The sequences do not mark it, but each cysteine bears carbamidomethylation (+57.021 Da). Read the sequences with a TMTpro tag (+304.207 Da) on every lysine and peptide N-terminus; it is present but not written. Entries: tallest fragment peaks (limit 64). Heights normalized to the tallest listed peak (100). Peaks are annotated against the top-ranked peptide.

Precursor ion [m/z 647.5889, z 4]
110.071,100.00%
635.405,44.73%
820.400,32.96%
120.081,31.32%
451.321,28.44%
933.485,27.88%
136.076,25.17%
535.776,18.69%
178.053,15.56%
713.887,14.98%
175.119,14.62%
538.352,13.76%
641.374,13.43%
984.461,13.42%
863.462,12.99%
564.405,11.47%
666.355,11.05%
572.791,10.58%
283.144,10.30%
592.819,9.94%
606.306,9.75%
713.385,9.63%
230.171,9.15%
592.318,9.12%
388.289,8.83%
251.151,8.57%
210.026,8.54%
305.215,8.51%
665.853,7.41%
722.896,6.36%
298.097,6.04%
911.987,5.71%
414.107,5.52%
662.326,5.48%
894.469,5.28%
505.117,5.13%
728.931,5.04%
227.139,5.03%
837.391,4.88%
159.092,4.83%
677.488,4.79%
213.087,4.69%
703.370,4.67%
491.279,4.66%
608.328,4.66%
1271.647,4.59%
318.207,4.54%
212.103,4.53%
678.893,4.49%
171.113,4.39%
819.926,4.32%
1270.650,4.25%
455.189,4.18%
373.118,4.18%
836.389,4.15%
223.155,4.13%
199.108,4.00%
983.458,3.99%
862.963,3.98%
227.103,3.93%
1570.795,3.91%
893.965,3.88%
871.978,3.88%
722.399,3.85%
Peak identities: y1 +K = 451.32, y2 +S = 538.35, y3 +P = 635.41, y3++ = 318.21, y7++ = 572.79, b2 +GE = 491.28, b3 +D = 606.31, b5 +VD = 820.40, b6 +L = 933.49, b7++ +H = 535.78, b8++ +L = 592.32, b9++ +F = 665.85, b10++ +L = 722.40, b10-H2O++ = 713.39, internal PD = 213.09, internal LH-CO = 223.16, internal LH = 251.15, internal CH = 298.10, internal PDC = 373.12, Imm-H = 110.07, Imm-F = 120.08, tag ion = 305.22, b8++ M+1 = 592.82, b9++ M+1 = 666.36, b10-H2O++ M+1 = 713.89, b10++ M+1 = 722.90
Possible sequences:
  GEDVDLHLFLPDCHPSK (prob. 90%)
Modified residues: only the fixed ones; Mass error: -5.1 ppm; Intensity explained: 62%; Backbone bonds with an ion: 11 of 16; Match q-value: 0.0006; Protein match: Bridge-like lipid transfer protein family member 1 (Bltp1, A2AAE1); Residues: 585-601; Observed mass: 2586.326 Da; Order taken from the database: G1-E2, V4-D5, P11-H14

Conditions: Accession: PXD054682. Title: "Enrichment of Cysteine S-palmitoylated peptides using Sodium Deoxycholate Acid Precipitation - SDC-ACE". Species listed for the study: Acyrthosiphon pisum and Mus musculus. The sample: material: tissue membrane protein fraction (pooled TMT mix of six tissues); tmt channels: kidney, heart, brain, liver, brown adipose tissue, white adipose tissue (2 replicates each), tissue mixture; extract: SDC-ACE enriched de-palmitoylated peptides; method: TMTpro labelling, high pH RP fractionation, Orbitrap Exploris 480, HCD; fraction: high pH fraction 05. Proteolytic enzyme: trypsin. Fragmentation used: HCD.